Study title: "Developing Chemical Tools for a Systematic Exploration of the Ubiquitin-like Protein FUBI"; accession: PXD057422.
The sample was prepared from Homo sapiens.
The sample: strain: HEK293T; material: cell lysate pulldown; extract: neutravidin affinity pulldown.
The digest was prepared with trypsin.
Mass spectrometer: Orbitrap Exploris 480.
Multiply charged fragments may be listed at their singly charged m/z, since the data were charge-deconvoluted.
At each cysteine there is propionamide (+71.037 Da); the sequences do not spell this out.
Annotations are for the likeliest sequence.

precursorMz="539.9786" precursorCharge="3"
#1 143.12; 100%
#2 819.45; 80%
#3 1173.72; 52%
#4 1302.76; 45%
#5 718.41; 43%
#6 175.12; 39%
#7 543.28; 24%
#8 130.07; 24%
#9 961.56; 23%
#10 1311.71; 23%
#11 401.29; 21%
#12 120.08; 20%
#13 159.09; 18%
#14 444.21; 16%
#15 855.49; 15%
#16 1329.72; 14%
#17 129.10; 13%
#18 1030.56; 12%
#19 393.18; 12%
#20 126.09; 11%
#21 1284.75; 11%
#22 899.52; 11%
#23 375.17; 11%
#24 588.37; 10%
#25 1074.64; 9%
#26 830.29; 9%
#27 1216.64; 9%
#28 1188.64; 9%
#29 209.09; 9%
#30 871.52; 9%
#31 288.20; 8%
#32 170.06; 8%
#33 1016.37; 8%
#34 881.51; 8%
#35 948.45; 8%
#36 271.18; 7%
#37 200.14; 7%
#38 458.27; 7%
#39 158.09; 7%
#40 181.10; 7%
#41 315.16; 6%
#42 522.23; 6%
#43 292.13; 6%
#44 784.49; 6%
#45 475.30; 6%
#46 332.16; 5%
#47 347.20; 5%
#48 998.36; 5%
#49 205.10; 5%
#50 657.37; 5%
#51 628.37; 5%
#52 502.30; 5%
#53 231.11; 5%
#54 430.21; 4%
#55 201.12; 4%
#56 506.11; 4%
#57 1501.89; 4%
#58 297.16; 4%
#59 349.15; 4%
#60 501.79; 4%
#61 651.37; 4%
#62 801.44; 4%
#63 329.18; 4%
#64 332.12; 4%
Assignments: Imm-F at 120.08; y1-NH3 at 158.09; y1 at 175.12; y2-NH3 at 271.18; y2 at 288.20; b5 at 628.37; y5-NH3 at 651.37; b11-H2O at 1311.71
Peptide: AFRRPAHLSRHLR picked at isotope +1 (high, 85%)
Modified residues: none; Elemental formula: C71H117N29O15; Monoisotopic mass: 1615.9284 Da; Matched intensity: 13%; Bonds covered: 3 of 12